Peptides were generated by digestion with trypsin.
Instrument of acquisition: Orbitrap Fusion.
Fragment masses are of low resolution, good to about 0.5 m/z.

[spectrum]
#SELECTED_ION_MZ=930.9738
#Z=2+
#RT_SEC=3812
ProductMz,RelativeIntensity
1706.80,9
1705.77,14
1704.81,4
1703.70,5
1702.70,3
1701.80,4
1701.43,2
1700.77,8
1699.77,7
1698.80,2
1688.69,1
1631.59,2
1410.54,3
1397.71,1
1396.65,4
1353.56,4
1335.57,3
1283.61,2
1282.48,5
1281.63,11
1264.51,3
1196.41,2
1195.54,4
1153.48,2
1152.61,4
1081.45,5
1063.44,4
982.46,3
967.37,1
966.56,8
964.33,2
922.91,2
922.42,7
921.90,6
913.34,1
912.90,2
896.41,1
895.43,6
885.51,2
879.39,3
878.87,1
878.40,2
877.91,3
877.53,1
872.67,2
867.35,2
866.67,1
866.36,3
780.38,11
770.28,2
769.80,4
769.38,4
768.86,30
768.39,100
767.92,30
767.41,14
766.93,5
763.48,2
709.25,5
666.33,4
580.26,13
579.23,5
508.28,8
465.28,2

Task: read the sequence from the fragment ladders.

The precursor's neutral mass is 1859.933 Da, given m/z 930.9738 and charge 2+.

y ladder, starting at 19.018 for water plus a proton, read from the C-terminus:
y2 508.28: +489.26 = a gap that fits G + K(+304.21) (order open)
y3 579.23: +70.95 = A
y4 666.33: +87.10 = S
y5 780.38: +114.05 = N
y6 879.39: +99.01 = V
y7 966.56: +87.17 = S
y8 1152.61: +186.05 = W
y9 1281.63: +129.02 = E
y10 1396.65: +115.02 = D
Last y ion to MH+: 464.29 = C(+57.02) with the terminal +304.21

In the b series, reading runs from the N-terminus and begins at a proton (1.007):
b2 580.26: +579.25 = a gap that fits C(+57.02) + D, or F + Q, or M(+15.99) + Q, after taking off the terminal +304.21 (order open)
b3 709.25: +128.99 = E
b4 895.43: +186.18 = W
b5 982.46: +87.03 = S
b6 1081.45: +98.99 = V
b7 1195.54: +114.09 = N
b8 1282.48: +86.94 = S
b9 1353.56: +71.08 = A
b10 1410.54: +56.98 = G
Last b -> MH+ - H2O (whole peptide): 432.39 = K(+304.21)

Answer: the peptide is [+304.2071]-C[+57.0215]DEWSVNSAGK[+304.2071], with calculated mass 1859.933 Da.

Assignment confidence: high
Ions assigned:
508.28 y2
579.23 y3
580.26 b2
666.33 y4
709.25 b3
780.38 y5
879.39 y6
895.43 b4
896.41 b4 M+1
921.90 precursor-H2O²⁺
964.33 b5-H2O
966.56 y7
967.37 y7 M+1
982.46 b5
1063.44 b6-H2O
1081.45 b6
1152.61 y8
1153.48 y8 M+1
1195.54 b7
1196.41 b7 M+1
1281.63 y9
1282.48 b8
1283.61 b8 M+1
1335.57 b9-H2O
1353.56 b9
1396.65 y10
1397.71 y10 M+1
1410.54 b10